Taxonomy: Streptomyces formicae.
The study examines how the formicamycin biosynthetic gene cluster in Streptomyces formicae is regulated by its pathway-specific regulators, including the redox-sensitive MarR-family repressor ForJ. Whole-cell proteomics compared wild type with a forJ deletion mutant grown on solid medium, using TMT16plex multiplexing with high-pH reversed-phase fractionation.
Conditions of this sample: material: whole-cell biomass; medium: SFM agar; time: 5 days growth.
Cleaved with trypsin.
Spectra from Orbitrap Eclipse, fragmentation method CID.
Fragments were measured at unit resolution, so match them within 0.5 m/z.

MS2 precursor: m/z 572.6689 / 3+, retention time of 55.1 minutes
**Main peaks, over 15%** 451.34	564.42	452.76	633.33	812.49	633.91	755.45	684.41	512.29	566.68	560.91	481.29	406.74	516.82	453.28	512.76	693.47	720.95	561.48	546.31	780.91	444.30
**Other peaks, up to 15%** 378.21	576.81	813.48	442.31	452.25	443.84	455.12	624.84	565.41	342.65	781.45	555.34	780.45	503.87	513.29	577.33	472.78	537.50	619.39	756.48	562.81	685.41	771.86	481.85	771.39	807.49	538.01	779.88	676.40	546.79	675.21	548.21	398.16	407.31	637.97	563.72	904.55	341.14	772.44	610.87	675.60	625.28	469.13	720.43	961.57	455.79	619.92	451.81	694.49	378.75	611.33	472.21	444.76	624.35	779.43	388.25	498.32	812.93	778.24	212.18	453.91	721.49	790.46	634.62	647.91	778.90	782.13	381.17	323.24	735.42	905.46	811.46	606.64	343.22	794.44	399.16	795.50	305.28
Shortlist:
- (+304.21)-HLEAGPNELK(+304.21) [99%]
Mods: a TMTpro tag on the N-terminus and a TMTpro tag on K10
Precursor mass error: -0.8 ppm
Bonds covered: 9 of 9
Source protein: Aminopeptidase N (KY5_2782, A0A291Q7N3)
Position in protein: 89-98
Marked peaks: [(342.65, "b3 2+"), (378.21, "b4 2+"), (406.74, "b5 2+"), (442.31, "b1"), (451.34, "y1"), (452.76, "y5 2+"), (481.29, "y6 2+"), (512.29, "b7 2+"), (516.82, "y7 2+"), (555.34, "b2"), (564.42, "y2"), (565.41, "y2 13C"), (566.68, "prec-H2O 3+"), (576.81, "b8 2+"), (633.33, "b9 2+"), (637.97, "y9 2+"), (676.40, "y3-NH3"), (684.41, "b3"), (685.41, "b3 13C"), (693.47, "y3"), (694.49, "y3 13C"), (755.45, "b4"), (756.48, "b4 13C"), (790.46, "y4-NH3"), (794.44, "b5-H2O"), (807.49, "y4"), (812.49, "b5"), (904.55, "y5"), (905.46, "y5 13C"), (961.57, "y6")]